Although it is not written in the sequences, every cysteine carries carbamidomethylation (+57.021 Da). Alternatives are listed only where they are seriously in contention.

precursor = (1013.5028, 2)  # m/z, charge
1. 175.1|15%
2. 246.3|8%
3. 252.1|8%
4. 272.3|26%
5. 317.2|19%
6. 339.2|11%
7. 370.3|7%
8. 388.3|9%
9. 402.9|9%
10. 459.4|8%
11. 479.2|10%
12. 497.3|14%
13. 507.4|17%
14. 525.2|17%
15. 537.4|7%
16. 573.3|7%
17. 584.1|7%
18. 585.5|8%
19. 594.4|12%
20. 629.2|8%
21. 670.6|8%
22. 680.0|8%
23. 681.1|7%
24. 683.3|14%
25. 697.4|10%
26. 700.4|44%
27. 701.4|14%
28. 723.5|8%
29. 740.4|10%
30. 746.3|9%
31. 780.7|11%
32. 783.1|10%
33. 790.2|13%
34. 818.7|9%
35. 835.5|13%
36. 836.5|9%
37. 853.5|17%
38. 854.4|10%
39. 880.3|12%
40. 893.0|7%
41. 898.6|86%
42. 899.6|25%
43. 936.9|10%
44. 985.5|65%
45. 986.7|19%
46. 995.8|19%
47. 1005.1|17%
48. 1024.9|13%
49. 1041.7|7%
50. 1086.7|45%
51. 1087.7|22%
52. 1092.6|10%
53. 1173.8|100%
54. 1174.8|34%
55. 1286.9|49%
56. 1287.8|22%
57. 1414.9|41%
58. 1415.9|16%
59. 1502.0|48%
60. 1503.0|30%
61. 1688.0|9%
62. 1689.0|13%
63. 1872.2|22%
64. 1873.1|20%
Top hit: GPPSWSQLSTSPTPGSAAAAR 99%
Formula: C87H136N26O30 | Precursor mass error: -0.3 ppm | Explained intensity: 77% | Bond coverage: 16 of 20 | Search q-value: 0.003 | From protein: Serine/threonine-protein kinase tousled-like 1 (TLK1, Q9UKI8) | Position in protein: 12-32 | Protein's organism: Homo sapiens | Termini: one end was not made by the enzyme
Fragment annotation: y(1) at 175.1, y(2) at 246.3, b(3) at 252.1, y(3) at 317.2, b(4) at 339.2, y(4)-H2O at 370.3, y(4) at 388.3, y(5) at 459.4, a(5) at 497.3, b(5)-H2O at 507.4, b(5) at 525.2, y(7)-H2O at 585.5, b(6)-H2O at 594.4, y(8) at 700.4, y(8)+i at 701.4, b(7)-NH3 at 723.5, b(7) at 740.4, b(8)-H2O at 835.5, b(8) at 853.5, b(8)+i at 854.4, y(10) at 898.6, y(10)+i at 899.6, y(19)^2 at 936.9, y(11) at 985.5, y(11)+i at 986.7, b(10) at 1041.7, y(12) at 1086.7, y(12)+i at 1087.7, y(13) at 1173.8, y(13)+i at 1174.8, y(14) at 1286.9, y(14)+i at 1287.8, y(15) at 1414.9, y(15)+i at 1415.9, y(16) at 1502.0, y(16)+i at 1503.0, y(17) at 1688.0, y(19) at 1872.2, y(19)+i at 1873.1

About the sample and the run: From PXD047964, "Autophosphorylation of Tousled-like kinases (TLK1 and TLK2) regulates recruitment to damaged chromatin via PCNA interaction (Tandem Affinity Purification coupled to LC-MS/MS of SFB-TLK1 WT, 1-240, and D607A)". The sample derives from Homo sapiens. Sample conditions: strain: HEK293T; material: cells; treatment: tandem affinity purification with SFB-TLK1 bait; extract: streptavidin and S-protein affinity purified complexes. Protease for the digest: trypsin. The experiment used Orbitrap Fusion Lumos as its mass spectrometer. Fragments were measured at unit resolution, so match them within 0.5 m/z.